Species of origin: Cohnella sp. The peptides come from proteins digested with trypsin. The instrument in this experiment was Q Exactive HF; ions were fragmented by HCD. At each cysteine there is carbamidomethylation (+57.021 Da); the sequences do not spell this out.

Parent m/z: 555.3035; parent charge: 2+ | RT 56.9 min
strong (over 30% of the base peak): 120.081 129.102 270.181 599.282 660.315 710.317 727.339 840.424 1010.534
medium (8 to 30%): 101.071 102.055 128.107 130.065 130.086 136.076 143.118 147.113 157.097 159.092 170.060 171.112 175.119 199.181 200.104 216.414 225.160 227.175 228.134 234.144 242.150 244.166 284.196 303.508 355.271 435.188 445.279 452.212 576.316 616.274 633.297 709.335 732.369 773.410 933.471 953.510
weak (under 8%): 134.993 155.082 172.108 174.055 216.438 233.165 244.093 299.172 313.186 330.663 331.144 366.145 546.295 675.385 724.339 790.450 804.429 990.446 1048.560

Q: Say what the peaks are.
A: 840.424 = y6 | 599.282 = y4 | 727.339 = y5 | 270.181 = b3 | 1010.534 = y8 | 120.081 = imm(F) | 710.317 = y5-NH3 | 129.102 = a2 | 157.097 = b2 | 159.092 = imm(W) | 709.335 = y5-H2O | 452.212 = y3 | 147.113 = y1 | 953.510 = y7 | 199.181 = internal-IL-CO | 143.118 = internal-GI-CO | 242.150 = internal-LQ | 171.112 = internal-GI | 101.071 = imm(Q) | 435.188 = y3-NH3 | 130.086 = y1-NH3 | 227.175 = internal-IL | 234.144 = y2 | 284.196 = internal-GIL | 366.145 = internal-FW[Dioxidation] | 546.295 = precursor-H2O++

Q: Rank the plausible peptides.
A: VGILQFW[Dioxidation]SK 90%

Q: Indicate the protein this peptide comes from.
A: ABC transporter substrate-binding protein (KB449_34325, A0ABT6TT71, Cohnella hashimotonis), residues 217 to 225.